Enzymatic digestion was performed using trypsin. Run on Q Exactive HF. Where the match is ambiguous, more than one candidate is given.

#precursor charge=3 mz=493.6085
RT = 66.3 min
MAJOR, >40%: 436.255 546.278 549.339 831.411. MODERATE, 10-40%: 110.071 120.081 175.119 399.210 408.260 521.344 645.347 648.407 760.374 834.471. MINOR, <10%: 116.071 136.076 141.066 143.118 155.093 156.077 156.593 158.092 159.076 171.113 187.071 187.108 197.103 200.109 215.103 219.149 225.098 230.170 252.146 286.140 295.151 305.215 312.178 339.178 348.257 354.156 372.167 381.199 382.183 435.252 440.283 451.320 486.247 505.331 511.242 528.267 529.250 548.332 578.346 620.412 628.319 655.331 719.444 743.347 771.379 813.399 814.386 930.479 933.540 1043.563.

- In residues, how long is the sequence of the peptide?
  The peptide has 10 residues.

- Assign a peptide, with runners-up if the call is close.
  [+304.2071]-MIVADVFSHR
Confidence in the match: very strong

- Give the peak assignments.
  110.071 → immonium H
120.081 → immonium F
143.118 → internal VA-CO
156.593 → y2++
158.092 → y1-NH3
159.076 → internal AD-CO
171.113 → internal VA
175.119 → y1
187.071 → internal AD
187.108 → internal DV-CO
197.103 → internal SH-CO
200.109 → y3++
215.103 → internal DV
225.098 → internal SH
286.140 → internal VAD
295.151 → y2-NH3
305.215 → cleaved tag
312.178 → y2
354.156 → internal FSH-H2O
372.167 → internal FSH
381.199 → y3-H2O
382.183 → y3-NH3
399.210 → y3
408.260 → a1
436.255 → b1
521.344 → a2
528.267 → y4-H2O
529.250 → y4-NH3
546.278 → y4
549.339 → b2
620.412 → a3
628.319 → y5-NH3
645.347 → y5
648.407 → b3
719.444 → b4
743.347 → y6-NH3
760.374 → y6
813.399 → y7-H2O
814.386 → y7-NH3
831.411 → y7
834.471 → b5
930.479 → y8
933.540 → b6
1043.563 → y9

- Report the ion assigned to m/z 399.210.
  The peak at m/z 399.210 comes from y3, that is, the last 3 residues (SHR), charge 1+.